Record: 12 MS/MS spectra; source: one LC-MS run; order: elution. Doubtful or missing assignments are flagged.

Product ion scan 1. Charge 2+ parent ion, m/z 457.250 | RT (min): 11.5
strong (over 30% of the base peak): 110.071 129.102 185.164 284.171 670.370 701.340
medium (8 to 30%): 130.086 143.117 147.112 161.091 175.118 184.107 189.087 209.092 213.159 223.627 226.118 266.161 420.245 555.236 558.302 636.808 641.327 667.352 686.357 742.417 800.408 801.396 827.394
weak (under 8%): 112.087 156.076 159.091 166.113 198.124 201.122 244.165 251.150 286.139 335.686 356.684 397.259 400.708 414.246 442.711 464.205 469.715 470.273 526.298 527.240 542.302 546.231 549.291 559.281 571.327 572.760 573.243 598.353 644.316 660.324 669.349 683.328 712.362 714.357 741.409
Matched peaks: 129.102 y1-H2O, 701.340 y6, 185.164 a2, 110.071 immonium H, 284.171 y2, 800.408 y7, 147.112 y1, 266.161 y2-H2O, 213.159 b2, 130.086 y1-NH3, 400.708 y7++, 683.328 y6-H2O, 644.316 y5, 470.273 y4
Rank 1: IVGC[+71.0371]SVHK
Posterior probability: 0.90
Could also be: none in contention

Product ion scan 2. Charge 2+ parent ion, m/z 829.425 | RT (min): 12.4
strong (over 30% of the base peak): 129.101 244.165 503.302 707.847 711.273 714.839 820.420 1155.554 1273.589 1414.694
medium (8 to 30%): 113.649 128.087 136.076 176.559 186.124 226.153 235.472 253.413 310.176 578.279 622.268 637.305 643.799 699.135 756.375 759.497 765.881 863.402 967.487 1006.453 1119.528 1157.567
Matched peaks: 244.165 y2, 707.847 b12++, 129.101 y1-H2O, 1155.554 b10, 1414.694 b12, 820.420 parent-H2O++, 503.302 y4, 186.124 b2, 756.375 b13++, 643.799 b11++, 226.153 y2-H2O, 578.279 b10++
Rank 1: KGEADRHVFDMKPK
Posterior probability: 0.90
Could also be: none in contention

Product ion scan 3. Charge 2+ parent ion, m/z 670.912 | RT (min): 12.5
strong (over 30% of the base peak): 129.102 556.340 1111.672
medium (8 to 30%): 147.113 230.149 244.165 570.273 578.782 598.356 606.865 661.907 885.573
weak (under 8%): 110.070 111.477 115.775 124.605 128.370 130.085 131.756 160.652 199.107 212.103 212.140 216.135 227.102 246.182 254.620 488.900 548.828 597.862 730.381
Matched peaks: 556.340 y10++, 129.102 y1-H2O, 1111.672 y10, 606.865 y11++, 661.907 parent-H2O++, 230.149 b2, 147.113 y1, 598.356 y11-NH3++, 885.573 y8, 597.862 b11++, 246.182 y2, 227.102 internal PE, 212.140 b2-H2O, 199.107 internal TP, 130.085 y1-NH3, 216.135 internal SK
Rank 1: KTPESKPTILVK
Posterior probability: 0.90
Could also be: none in contention

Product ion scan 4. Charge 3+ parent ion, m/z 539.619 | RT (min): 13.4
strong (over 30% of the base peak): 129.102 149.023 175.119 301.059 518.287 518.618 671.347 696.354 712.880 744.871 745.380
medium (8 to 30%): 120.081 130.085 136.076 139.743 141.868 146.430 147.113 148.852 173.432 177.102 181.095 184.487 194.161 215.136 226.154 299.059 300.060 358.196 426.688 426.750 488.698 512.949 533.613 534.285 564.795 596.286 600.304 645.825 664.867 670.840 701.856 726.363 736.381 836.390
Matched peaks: 744.871 y13++, 712.880 y13-CH4SO++, 696.354 y12++, 518.618 parent-CH4SO+++ 13C, 518.287 parent-CH4SO+++, 175.119 y1, 358.196 y6++, 645.825 y11++, 533.613 parent-H2O+++, 226.154 b2, 596.286 y10++
Rank 1: KPTVSIM(ox)EPGETRR
Posterior probability: 0.90
Could also be: none in contention

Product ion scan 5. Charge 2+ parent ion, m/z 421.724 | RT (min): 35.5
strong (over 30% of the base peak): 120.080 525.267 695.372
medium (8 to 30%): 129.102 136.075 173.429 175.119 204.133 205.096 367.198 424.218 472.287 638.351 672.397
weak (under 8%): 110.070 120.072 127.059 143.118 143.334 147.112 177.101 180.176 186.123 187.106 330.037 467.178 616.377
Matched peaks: 120.080 immonium F, 525.267 y5, 695.372 y7, 424.218 y4, 204.133 y2, 136.075 immonium Y, 129.102 y1-H2O, 205.096 b2, 638.351 y6, 367.198 y3, 177.101 a2, 187.106 y2-NH3, 147.112 y1, 186.123 y2-H2O
Rank 1: FGITGYGK
Posterior probability: 0.99
Could also be: none in contention

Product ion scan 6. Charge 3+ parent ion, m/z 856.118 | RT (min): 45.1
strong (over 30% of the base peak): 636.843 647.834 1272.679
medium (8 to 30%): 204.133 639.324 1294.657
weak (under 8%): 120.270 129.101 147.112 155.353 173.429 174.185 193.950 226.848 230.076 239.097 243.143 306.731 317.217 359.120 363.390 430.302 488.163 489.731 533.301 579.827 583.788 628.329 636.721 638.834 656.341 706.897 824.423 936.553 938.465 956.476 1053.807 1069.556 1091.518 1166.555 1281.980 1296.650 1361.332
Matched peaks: none made
Rank 1: no peptide assigned

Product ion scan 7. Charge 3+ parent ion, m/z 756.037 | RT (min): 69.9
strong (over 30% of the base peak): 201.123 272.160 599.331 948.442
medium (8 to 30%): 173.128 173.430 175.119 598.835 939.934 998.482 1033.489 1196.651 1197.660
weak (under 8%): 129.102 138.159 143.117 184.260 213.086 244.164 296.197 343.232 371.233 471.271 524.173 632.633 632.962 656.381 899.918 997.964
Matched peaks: 948.442 y15++, 272.160 b3, 201.123 b2, 173.128 a2, 1033.489 y17++, 939.934 y15-NH3++, 175.119 y1, 244.164 a3, 343.232 a4, 997.964 y16++, 899.918 y14++, 371.233 b4
Rank 1: SLAVPTIEELEDEEERNHR
Posterior probability: 0.90
Could also be: none in contention

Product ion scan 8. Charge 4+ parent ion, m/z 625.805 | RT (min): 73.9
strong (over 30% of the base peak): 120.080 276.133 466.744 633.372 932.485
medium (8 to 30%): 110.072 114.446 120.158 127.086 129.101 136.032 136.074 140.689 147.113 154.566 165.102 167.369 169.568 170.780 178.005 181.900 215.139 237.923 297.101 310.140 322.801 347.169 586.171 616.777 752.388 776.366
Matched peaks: 120.080 immonium F, 466.744 y8++, 276.133 b2, 932.485 y8, 633.372 y5, 136.074 immonium Y, 347.169 b3, 776.366 b13-NH3++, 129.101 y1-H2O, 147.113 y1, 110.072 immonium H
Rank 1: FQAMYTSHLFNLDPSDPNFKK
Posterior probability: 0.90
Could also be: none in contention

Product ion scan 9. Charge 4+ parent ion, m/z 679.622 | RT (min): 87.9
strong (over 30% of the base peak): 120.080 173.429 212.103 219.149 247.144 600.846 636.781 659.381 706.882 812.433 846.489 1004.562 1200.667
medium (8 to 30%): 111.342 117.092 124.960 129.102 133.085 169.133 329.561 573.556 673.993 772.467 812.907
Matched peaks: 219.149 a2, 120.080 immonium F, 1200.667 y10, 600.846 y10++, 212.103 internal PN, 247.144 b2, 1004.562 y8, 706.882 y12++, 659.381 y5, 812.433 y14++, 772.467 y6
Rank 1: VFGPTIVAHAVPNPDPVTMLQDIKR
Posterior probability: 0.90
Could also be: none in contention

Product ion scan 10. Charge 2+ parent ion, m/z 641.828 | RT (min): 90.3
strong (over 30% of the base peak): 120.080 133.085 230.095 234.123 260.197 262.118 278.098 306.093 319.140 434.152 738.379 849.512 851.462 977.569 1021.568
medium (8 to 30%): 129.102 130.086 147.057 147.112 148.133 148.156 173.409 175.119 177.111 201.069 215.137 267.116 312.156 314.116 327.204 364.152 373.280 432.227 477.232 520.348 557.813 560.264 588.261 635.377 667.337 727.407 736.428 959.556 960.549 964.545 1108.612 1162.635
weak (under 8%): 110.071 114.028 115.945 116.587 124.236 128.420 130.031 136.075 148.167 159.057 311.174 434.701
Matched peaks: 849.512 y7, 306.093 b2, 977.569 y8, 278.098 a2, 434.152 b3, 120.080 immonium F, 260.197 y2, 736.428 y6, 960.549 y8-NH3, 147.057 a1, 1108.612 y9, 147.112 y1, 129.102 y1-H2O, 520.348 y4, 477.232 internal LTDF, 959.556 y8-H2O, 635.377 y5, 130.086 y1-NH3, 364.152 internal TDF, 373.280 y3
Rank 1: C[+71.0371]MQLTDFILK
Posterior probability: 0.90
Could also be: none in contention

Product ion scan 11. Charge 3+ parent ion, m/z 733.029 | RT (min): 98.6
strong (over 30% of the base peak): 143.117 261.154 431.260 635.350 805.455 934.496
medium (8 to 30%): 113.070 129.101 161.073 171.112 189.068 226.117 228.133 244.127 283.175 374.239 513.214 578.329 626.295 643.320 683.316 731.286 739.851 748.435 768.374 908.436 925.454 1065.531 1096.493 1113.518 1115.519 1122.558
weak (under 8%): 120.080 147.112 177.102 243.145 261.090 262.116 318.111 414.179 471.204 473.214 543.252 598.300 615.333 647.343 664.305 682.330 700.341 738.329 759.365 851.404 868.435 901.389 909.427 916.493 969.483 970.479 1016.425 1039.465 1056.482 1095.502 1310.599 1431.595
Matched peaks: 431.260 y4, 143.117 a2, 1122.558 y11, 129.101 y1-H2O, 171.112 b2, 374.239 y3, 643.320 y12++, 120.080 immonium F, 147.112 y1
Rank 1: AVAVDPTEEYFVTGSAEGNIK
Posterior probability: 0.85
Could also be: none in contention

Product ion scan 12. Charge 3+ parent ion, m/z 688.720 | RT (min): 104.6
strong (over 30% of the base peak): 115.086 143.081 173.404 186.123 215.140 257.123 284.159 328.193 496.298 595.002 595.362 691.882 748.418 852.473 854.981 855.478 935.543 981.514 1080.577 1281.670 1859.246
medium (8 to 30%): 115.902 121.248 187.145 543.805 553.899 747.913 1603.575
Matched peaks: 981.514 y9, 852.473 y8, 257.123 b3, 1080.577 y10, 855.478 y16++ 13C, 496.298 y4, 143.081 b2, 115.086 a2, 595.362 y5, 854.981 y16++, 215.140 internal TL, 747.913 y14++, 187.145 internal TL-CO
Rank 1: AANVTLLTSLVEGEAVHLAR
Posterior probability: 0.90
Could also be: none in contention

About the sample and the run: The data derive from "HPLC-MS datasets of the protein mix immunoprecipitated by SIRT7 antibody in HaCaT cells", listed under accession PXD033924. Sample source (organism): Homo sapiens. SIRT7 (or control IgG) co-immunoprecipitation with crosslinked protein A/G magnetic beads; SDS-PAGE, Coomassie staining, in-gel trypsin digestion, ZipTip C18 cleanup; Orbitrap Fusion LC-MS/MS, Proteome Discoverer search. The protein sample was treated with trypsin for digestion. Precursors were fragmented using HCD; instrument: Orbitrap Fusion.